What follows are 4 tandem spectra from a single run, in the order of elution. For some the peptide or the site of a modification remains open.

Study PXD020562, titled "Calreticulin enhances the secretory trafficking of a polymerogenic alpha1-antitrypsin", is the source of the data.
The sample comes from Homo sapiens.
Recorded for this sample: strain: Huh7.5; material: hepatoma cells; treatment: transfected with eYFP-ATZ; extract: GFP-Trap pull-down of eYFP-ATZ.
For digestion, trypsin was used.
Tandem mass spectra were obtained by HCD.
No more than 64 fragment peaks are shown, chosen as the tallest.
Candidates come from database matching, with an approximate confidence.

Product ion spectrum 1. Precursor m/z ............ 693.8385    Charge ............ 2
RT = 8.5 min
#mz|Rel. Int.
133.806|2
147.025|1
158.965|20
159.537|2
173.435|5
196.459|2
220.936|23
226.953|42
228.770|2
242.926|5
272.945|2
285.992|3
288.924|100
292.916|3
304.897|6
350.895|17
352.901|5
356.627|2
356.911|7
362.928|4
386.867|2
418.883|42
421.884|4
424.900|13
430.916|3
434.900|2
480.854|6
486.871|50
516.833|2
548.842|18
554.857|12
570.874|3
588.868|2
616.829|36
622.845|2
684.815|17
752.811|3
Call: unidentified

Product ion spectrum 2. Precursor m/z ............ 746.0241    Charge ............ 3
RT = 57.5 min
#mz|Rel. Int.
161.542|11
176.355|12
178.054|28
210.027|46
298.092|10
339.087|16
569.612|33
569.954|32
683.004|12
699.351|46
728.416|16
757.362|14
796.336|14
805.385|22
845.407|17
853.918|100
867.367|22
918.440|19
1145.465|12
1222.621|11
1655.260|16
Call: ASLEEPPDGPSAGQATGPGEGRR, about even
What each peak is: 699.351 = y15^2 | 805.385 = y17^2 | 845.407 = y18-NH3^2 | 853.918 = y18^2 | 918.440 = y19^2

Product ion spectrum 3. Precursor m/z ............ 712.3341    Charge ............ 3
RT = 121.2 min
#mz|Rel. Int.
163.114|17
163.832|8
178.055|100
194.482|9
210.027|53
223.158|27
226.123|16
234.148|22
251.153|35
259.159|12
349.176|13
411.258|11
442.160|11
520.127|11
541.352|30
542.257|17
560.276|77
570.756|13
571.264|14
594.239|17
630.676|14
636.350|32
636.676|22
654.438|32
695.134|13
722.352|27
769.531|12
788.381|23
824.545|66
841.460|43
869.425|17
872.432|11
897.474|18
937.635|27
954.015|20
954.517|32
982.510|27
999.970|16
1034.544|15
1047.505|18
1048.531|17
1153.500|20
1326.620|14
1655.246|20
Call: unassigned

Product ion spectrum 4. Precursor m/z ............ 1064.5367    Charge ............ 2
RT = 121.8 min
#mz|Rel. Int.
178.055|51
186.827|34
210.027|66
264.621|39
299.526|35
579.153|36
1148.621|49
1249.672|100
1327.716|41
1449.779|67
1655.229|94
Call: YEDGTLSLTSTSDLQSGIIK, about even
What each peak is: 1148.621 = y11 | 1249.672 = y12 | 1449.779 = y14